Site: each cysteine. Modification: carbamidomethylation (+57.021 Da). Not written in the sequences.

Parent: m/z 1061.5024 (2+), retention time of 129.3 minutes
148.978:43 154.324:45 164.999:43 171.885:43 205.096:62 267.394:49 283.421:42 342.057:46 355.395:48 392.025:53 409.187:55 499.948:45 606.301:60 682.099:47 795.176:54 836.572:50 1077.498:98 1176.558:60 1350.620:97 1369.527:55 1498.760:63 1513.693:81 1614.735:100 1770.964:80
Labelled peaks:
606.301: y6
1077.498: y10
1176.558: y11 +V
1350.620: y13 +SS
1513.693: y14 +Y
1614.735: y15 +T
205.096: b2 +GF
409.187: b4 +GF
Sequences that fit:
1. GFGFVTYSSVQEVDAAMSAR (prob. 90%)
Theoretical neutral mass: 2120.9837 Da; Precursor error: +3.1 ppm; Matched intensity: 43%; Cleavages seen: 8 of 19; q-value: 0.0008; Species: Dicentrarchus labrax; Measured neutral mass: 2120.990 Da; Order not shown by the fragments: G1-F2, G3-F4, Q11-D14, A15-R20

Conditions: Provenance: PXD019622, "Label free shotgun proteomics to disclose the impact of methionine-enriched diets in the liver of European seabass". The sample comes from Dicentrarchus labrax. Sample details: material: liver; time: 85 days of feeding. Digest: trypsin. Instrument used: Q Exactive.